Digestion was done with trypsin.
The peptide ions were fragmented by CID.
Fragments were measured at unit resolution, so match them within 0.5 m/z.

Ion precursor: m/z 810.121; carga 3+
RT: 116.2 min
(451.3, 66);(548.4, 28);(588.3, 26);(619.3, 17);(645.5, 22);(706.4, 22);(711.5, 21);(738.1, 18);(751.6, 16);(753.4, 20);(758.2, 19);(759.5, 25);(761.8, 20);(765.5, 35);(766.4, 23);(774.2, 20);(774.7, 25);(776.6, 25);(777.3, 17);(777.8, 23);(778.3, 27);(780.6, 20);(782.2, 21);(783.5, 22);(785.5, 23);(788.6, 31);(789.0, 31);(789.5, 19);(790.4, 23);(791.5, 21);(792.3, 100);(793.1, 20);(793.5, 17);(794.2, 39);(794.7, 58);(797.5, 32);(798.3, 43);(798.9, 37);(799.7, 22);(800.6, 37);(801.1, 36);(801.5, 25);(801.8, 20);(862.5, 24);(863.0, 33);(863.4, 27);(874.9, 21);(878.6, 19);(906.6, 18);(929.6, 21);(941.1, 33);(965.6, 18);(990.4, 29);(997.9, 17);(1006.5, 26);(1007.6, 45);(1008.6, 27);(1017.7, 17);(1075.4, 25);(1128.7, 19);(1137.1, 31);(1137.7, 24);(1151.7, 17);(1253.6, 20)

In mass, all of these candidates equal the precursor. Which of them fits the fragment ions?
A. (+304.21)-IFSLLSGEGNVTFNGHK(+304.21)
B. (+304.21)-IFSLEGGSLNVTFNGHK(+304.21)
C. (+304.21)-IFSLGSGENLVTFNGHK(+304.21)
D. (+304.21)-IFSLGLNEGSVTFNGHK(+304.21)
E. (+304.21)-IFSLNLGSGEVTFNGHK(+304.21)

Chosen: A ((+304.21)-IFSLLSGEGNVTFNGHK(+304.21)). Matched b and y ions per candidate: 11 for A, 9 for B, 8 for C, 8 for D and 9 for E.

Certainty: very strong, 99%
Peak identities: [(451.3, "y1"), (588.3, "y2"), (645.5, "y3"), (711.5, "b11²⁺"), (759.5, "y4"), (761.8, "b12²⁺"), (765.5, "b4"), (878.6, "b5"), (906.6, "y5"), (965.6, "b6"), (1006.5, "y16²⁺"), (1007.6, "y6"), (1008.6, "y6 iso1"), (1151.7, "b8")]